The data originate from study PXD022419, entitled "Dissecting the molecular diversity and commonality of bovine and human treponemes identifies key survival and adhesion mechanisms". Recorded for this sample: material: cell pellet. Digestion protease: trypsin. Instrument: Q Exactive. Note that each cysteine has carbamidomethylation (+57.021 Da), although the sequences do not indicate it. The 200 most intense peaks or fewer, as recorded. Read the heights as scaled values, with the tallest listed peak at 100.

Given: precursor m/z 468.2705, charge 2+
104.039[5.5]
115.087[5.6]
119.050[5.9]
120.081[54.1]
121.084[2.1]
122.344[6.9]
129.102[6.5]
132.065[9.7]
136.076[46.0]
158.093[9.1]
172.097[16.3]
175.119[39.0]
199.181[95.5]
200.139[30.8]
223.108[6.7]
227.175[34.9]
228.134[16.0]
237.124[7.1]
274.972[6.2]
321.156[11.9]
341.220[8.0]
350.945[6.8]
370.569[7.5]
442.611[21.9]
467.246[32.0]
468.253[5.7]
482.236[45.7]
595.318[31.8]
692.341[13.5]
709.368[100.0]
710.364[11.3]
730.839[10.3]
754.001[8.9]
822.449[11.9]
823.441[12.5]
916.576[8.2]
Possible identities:
  LLNLGSYR | almost certain
Modifications: none | Molecular formula: C42H70N12O12 | Monoisotopic mass: 934.5236 Da | Matched intensity: 66% | Bond coverage: 5 of 7 | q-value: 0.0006 | Precursor neutral mass: 934.526 Da
Identified fragments: 136.076 imm(Y) | 158.093 y1-NH3+ | 175.119 y1+ | 199.181 a2+ | 200.139 int LN-CO | 227.175 b2+ | 228.134 int LN | 321.156 y2-NH3+ | 341.220 b3+ | 482.236 y4+ | 595.318 y5+ | 692.341 y6-NH3+ | 709.368 y6+ | 822.449 y7+